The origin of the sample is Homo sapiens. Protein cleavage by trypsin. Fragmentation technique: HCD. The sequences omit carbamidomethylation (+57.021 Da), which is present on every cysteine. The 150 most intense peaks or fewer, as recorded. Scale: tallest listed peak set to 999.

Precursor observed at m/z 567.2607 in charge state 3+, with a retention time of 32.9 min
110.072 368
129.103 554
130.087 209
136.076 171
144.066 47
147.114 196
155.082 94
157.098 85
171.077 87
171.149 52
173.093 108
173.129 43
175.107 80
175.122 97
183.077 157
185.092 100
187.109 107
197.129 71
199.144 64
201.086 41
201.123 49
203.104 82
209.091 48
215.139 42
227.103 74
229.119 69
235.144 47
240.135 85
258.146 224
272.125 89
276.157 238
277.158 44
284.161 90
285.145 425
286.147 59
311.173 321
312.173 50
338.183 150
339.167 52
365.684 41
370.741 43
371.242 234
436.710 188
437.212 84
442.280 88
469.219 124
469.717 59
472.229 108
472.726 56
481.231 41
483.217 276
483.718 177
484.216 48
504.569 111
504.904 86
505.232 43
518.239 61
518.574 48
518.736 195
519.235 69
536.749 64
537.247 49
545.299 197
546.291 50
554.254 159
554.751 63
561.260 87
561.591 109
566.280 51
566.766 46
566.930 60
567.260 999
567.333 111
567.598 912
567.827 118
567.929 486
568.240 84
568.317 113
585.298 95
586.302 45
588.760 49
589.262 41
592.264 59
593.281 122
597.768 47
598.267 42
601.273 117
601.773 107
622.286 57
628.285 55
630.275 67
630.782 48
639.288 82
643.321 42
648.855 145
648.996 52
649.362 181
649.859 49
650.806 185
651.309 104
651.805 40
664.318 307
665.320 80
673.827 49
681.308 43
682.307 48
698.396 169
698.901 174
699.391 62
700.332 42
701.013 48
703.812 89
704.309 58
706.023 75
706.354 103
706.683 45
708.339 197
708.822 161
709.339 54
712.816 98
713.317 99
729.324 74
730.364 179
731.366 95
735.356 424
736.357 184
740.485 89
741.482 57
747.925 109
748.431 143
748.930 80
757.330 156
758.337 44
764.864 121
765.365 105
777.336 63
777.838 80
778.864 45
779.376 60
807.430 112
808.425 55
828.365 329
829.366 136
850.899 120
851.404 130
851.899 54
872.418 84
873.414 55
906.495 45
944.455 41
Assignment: [+42.0106]-ELDVEEAHAASTEEK
Estimated confidence: 0.99
Calculated monoisotopic mass: 1698.7584 Da
Intensity explained: 59%
Backbone bonds with an ion: 14 of 14
Source protein: m7GpppX diphosphatase (DCPS, Q96C86)
Location: 14-28
Neutral mass: 1698.760 Da
Order taken from the database: none
Explained peaks: imm. H 110.07; y1-H2O 129.10; y1-NH3 130.09; a1 144.07; y1 147.11; internal EA-CO 173.09; internal EA-H2O 183.08; internal EA 201.09; internal LD-CO 201.12; y3++ 203.10; internal LD 229.12; y2-H2O 258.15; y2 276.16; y2 13C 277.16; b2 285.15; b2 13C 286.15; y8++ 436.71; y8++ 13C 437.21; y9++ 472.23; y9++ 13C 472.73; b4-H2O 481.23; b8++ 483.22; b8++ 13C 483.72; b8++ 13C2 484.22; b9++ 518.74; b9++ 13C 519.24; y10++ 536.75; y10++ 13C 537.25; b10++ 554.25; b10++ 13C 554.75; precursor-H2O+++ 561.26; precursor-NH3+++ 561.59; precursor+++ 567.26; precursor+++ 13C 567.60; precursor+++ 13C2 567.93; b11-H2O++ 588.76; b11-H2O++ 13C 589.26; y11-H2O++ 592.26; y5 593.28; b11++ 597.77; b11++ 13C 598.27; y11++ 601.27; y11++ 13C 601.77; b5 628.29; b12-H2O++ 639.29; y12++ 650.81; y12++ 13C 651.31; y12++ 13C2 651.81; y6 664.32; y6 13C 665.32; b13-H2O++ 703.81; b13-H2O++ 13C 704.31; b13++ 712.82; b13++ 13C 713.32; y7 735.36; y7 13C 736.36; b6 757.33; b6 13C 758.34; y14++ 764.86; y14++ 13C 765.37; b14++ 777.34; b14++ 13C 777.84; b7 828.37; b7 13C 829.37; y8 872.42